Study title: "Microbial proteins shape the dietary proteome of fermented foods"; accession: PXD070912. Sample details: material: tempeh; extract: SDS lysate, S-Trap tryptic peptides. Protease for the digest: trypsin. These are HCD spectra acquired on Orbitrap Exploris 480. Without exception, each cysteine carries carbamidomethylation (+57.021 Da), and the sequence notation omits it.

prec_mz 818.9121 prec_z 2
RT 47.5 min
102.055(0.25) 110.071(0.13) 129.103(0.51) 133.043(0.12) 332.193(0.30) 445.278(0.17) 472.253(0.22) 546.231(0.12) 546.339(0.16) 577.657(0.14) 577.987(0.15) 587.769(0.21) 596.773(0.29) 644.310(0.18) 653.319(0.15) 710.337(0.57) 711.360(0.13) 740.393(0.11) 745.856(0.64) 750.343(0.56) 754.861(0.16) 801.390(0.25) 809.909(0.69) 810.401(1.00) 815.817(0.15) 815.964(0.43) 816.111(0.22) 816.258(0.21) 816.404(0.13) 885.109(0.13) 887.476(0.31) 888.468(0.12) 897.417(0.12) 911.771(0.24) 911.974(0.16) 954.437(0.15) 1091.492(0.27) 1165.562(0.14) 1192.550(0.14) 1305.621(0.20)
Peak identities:
y3 332.193
y4 445.278
y8 887.476
y10 1165.562
b4 472.253
b6 750.343
b7 897.417
b8 954.437
b9 1091.492
b10 1192.550
b10 2+ 596.773
b11 1305.621
b11 2+ 653.319
b12 2+ 710.337
b13 2+ 745.856
y1-H2O 129.103
b10-H2O 2+ 587.769
b11-H2O 2+ 644.310
p-H2O 2+ 809.909
p-NH3 2+ 810.401
imm H 110.071
Match: LRSDYDFGHTLNAK - 0.99
Formula: C72H109N21O23
Calculated monoisotopic mass: 1635.8005 Da
Bonds covered: 9 of 13
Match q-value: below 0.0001
Observed mass: 1635.810 Da
Order not fixed by the main ion series: L1-D4, Y5-D6